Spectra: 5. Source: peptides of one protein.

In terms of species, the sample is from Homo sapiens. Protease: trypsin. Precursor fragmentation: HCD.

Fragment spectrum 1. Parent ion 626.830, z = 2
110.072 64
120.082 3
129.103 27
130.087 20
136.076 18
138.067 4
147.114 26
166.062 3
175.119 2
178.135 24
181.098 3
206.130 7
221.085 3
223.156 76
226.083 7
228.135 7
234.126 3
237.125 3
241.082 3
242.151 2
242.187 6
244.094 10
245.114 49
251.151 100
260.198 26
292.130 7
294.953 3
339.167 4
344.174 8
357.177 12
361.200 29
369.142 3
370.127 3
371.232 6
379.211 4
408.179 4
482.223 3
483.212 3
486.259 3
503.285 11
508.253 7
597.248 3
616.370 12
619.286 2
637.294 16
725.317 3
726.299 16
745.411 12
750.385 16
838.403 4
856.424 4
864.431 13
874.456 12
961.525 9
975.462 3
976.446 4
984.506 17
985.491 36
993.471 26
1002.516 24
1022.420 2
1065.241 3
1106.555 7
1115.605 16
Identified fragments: 147.114 is y1; 260.198 is y2; 503.285 is y4; 616.370 is y5; 745.411 is y6; 874.456 is y7; 1002.516 is y8; 1115.605 is y9; 251.151 is b2; 379.211 is b3; 508.253 is b4; 637.294 is b5; 750.385 is b6; 864.431 is b7; 993.471 is b8; 1106.555 is b9; 129.103 is y1-H2O; 130.087 is y1-NH3; 242.187 is y2-H2O; 371.232 is y3-H2O; 486.259 is y4-NH3; 984.506 is y8-H2O; 985.491 is y8-NH3; 361.200 is b3-H2O; 619.286 is b5-H2O; 975.462 is b8-H2O; 976.446 is b8-NH3; 223.156 is a2; 226.083 is int NE-H2O; 228.135 is int LN; 242.151 is int LQ; 244.094 is int NE; 357.177 is int Q[Deamidated]LN; 110.072 is Imm-H
Peptide call: HLQEQ[Deamidated]LNELK
Chance of being right: 99%
Could also be: n/a

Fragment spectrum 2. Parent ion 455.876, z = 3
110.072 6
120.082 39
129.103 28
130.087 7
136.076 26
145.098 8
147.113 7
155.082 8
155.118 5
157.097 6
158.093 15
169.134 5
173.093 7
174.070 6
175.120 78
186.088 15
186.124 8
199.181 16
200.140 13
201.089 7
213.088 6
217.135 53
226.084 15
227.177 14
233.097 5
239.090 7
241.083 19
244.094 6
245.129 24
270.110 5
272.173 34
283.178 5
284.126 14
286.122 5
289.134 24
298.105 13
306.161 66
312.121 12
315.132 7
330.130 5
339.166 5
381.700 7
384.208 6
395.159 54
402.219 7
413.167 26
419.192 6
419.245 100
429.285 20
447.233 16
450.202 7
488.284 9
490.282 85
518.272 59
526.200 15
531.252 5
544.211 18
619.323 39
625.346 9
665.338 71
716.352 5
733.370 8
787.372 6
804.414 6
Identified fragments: 175.120 is y1; 306.161 is y2; 419.245 is y3; 490.282 is y4; 619.323 is y5; 733.370 is y6; 804.414 is y7; 330.130 is b3; 158.093 is y1-NH3; 289.134 is y2-NH3; 402.219 is y3-NH3; 787.372 is y7-NH3; 241.083 is b2-H2O; 312.121 is b3-H2O; 413.167 is b4-H2O; 544.211 is b5-H2O; 450.202 is parent-NH3³⁺; 145.098 is int AT-CO; 155.082 is int AT-H2O; 173.093 is int AT; 186.088 is int AN; 201.089 is int EA; 226.084 is int NE-H2O; 233.097 is int TM; 244.094 is int NE; 315.132 is int ANE
Peptide call: EEATMANEALMR
Chance of being right: 99%
Could also be: n/a

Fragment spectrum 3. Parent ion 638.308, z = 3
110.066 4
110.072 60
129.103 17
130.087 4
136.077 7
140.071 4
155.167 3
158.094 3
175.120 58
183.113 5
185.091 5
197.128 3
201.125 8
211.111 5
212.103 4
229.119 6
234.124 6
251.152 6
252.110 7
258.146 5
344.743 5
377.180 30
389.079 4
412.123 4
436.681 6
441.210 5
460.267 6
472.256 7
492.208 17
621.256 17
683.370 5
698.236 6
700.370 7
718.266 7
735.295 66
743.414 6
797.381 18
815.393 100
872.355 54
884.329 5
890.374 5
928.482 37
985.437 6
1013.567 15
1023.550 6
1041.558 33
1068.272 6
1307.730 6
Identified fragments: 175.120 is y1; 377.180 is y3; 492.208 is y4; 621.256 is y5; 735.295 is y6; 872.355 is y7; 436.681 is y7²⁺; 985.437 is y8; 700.370 is b6; 815.393 is b7; 928.482 is b8; 1041.558 is b9; 158.094 is y1-NH3; 718.266 is y6-NH3; 797.381 is b7-H2O; 1023.550 is b9-H2O; 1013.567 is a9; 201.125 is int LD-CO; 229.119 is int LD; 251.152 is int LH; 252.110 is int HN; 110.072 is Imm-H
Peptide call: ERETALDILHNEN[Deamidated]SDR
Chance of being right: 99%
Could also be: n/a

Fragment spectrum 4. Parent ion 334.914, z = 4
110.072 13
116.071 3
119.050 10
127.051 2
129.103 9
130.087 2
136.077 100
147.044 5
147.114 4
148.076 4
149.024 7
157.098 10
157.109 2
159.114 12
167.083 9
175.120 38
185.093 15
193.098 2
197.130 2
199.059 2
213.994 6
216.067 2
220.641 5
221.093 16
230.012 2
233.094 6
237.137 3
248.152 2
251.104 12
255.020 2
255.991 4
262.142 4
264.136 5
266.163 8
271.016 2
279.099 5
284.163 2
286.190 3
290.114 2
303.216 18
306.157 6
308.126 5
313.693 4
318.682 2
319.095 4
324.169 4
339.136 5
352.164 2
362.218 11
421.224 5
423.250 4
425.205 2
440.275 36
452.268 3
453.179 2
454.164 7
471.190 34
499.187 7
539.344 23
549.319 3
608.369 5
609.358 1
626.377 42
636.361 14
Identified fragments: 175.120 is y1; 303.216 is y2; 440.275 is y3; 220.641 is y3²⁺; 539.344 is y4; 626.377 is y5; 313.693 is y5²⁺; 362.218 is y6²⁺; 221.093 is b2; 499.187 is b4; 157.109 is y1-H2O; 286.190 is y2-NH3; 423.250 is y3-NH3; 608.369 is y5-H2O; 193.098 is a2; 308.126 is a3; 471.190 is a4; 157.098 is int PS-CO; 167.083 is int PS-H2O; 185.093 is int PS; 237.137 is int VH; 251.104 is int DY-CO; 266.163 is int HK; 279.099 is int DY; 284.163 is int PSV; 306.157 is int SVH-H2O; 324.169 is int SVH; 421.224 is int PSVH; 452.268 is int SVHK; 549.319 is int PSVHK; 110.072 is Imm-H; 136.077 is Imm-Y
Peptide call: YGDYDPSVHKR
Chance of being right: 99%
Could also be: n/a

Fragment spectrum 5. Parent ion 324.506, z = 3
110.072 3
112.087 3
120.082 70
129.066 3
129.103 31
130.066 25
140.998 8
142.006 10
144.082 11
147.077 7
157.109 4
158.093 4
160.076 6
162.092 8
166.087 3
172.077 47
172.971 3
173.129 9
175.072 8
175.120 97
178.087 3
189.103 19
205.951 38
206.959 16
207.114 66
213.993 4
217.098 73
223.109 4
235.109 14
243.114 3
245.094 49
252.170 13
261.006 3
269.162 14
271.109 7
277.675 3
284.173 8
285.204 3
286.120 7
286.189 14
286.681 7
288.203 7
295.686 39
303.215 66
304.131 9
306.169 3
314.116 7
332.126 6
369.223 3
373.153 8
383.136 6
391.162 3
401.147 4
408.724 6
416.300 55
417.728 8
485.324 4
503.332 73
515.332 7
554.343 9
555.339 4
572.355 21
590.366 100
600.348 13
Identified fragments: 175.120 is y1; 303.215 is y2; 416.300 is y3; 503.332 is y4; 252.170 is y4²⁺; 590.366 is y5; 295.686 is y5²⁺; 369.223 is y6²⁺; 157.109 is y1-H2O; 158.093 is y1-NH3; 285.204 is y2-H2O; 286.189 is y2-NH3; 485.324 is y4-H2O; 572.355 is y5-H2O; 286.681 is y5-H2O²⁺; 147.077 is int SS-CO; 175.072 is int SS; 207.114 is int SF-CO; 217.098 is int SF-H2O; 235.109 is int SF; 112.087 is Imm-R-NH3; 120.082 is Imm-F
Peptide call: M[Oxidation]SFSSLKR
Chance of being right: 99%
Could also be: n/a

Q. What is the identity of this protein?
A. Merlin (NF2, P35240).

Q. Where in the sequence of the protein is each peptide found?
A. MSFSSLKR (9-16), YGDYDPSVHKR (150-160), EEATMANEALMR (365-376), HLQEQLNELK (534-543), ERETALDILHNENSDR (553-568).

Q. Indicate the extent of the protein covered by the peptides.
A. The protein has 595 residues and they cover 57 of them (10%).